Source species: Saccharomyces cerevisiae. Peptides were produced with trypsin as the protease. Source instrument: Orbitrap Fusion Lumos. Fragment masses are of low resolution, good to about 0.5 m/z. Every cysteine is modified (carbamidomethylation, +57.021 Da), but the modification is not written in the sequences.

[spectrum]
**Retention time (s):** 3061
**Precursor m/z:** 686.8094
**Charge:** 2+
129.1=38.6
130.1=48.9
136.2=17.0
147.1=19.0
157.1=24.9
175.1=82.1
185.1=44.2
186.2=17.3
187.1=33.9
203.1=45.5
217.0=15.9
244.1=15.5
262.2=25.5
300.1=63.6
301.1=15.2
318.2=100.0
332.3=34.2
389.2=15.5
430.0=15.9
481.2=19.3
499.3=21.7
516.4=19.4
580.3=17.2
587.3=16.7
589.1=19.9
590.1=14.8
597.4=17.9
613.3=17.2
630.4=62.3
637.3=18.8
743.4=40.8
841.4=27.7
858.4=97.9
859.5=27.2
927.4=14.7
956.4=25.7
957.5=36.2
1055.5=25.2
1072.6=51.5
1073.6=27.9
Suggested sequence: TTDVDLNS[+79.9663]DGKK (confidence 99%)
Modifications: phosphorylation on S8; From protein: Ubiquitin-binding protein CUE5 (CUE5, Q08412); Residues: 29-40; Protein's organism: Saccharomyces cerevisiae
Fragment ions:
- 318.2: b3+
- 858.4: y8-H3PO4+
- 175.1: a2+
- 300.1: b3-H2O+
- 630.4: y6-H3PO4+
- 1072.6: y10-H3PO4+
- 130.1: y1-NH3+
- 203.1: b2+
- 185.1: b2-H2O+
- 743.4: y7-H3PO4+
- 129.1: y1-H2O+
- 957.5: y9-H3PO4+
- 332.3: y3+
- 1073.6: y10-H3PO4+ M+1
- 841.4: y7+
- 859.5: y8-H3PO4+ M+1
- 956.4: y8+
- 1055.5: y9+
- 516.4: y5-H3PO4+
- 147.1: y1+
- 587.3: y11-H3PO4++
- 430.0: y8-H3PO4++
- 389.2: a4+